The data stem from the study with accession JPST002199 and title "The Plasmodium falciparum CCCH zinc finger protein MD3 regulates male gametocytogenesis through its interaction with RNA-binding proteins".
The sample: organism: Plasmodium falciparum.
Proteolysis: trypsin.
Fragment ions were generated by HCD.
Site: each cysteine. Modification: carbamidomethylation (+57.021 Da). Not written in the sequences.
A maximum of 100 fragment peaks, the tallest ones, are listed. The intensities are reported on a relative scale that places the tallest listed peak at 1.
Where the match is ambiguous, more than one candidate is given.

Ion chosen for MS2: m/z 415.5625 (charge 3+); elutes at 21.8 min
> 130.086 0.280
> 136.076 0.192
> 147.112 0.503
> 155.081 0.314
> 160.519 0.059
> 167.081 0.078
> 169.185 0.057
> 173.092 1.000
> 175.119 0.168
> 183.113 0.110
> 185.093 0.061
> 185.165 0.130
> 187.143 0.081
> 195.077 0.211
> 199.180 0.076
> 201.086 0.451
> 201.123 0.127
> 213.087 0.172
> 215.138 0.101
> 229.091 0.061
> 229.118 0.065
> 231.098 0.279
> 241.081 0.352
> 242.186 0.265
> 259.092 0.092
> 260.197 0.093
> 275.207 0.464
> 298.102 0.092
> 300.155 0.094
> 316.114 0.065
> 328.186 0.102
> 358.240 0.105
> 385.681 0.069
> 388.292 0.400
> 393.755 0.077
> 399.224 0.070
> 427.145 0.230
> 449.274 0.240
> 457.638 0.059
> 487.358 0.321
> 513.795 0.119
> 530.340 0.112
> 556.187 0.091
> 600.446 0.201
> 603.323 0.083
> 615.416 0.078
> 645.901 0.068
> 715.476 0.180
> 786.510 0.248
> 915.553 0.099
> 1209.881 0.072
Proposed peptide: AEEEADLVIKK
Confidence in the match: 99%
Could also be: none close
Mods: none; Chemical formula: C54H93N13O20; Calculated monoisotopic mass: 1243.6660 Da; Share of listed intensity explained: 69%; Cleavages seen: 9 of 10; Neutral mass: 1243.666 Da; Order not shown by the fragments: A1-E2
Ion assignments: 147.112 y1; 275.207 y2; 388.292 y3; 487.358 y4; 600.446 y5; 715.476 y6; 358.240 y6 2+; 786.510 y7; 393.755 y7 2+; 915.553 y8; 201.086 b2; 130.086 y1-NH3; 449.274 y8-H2O 2+; 513.795 y9-H2O 2+; 173.092 a2; 201.123 internal DL-CO; 229.118 internal DL; 231.098 internal EE-CO; 241.081 internal EE-H2O; 242.186 internal IK; 259.092 internal EE; 298.102 internal EAD-H2O; 300.155 internal ADL; 316.114 internal EAD; 328.186 internal DLV; 399.224 internal ADLV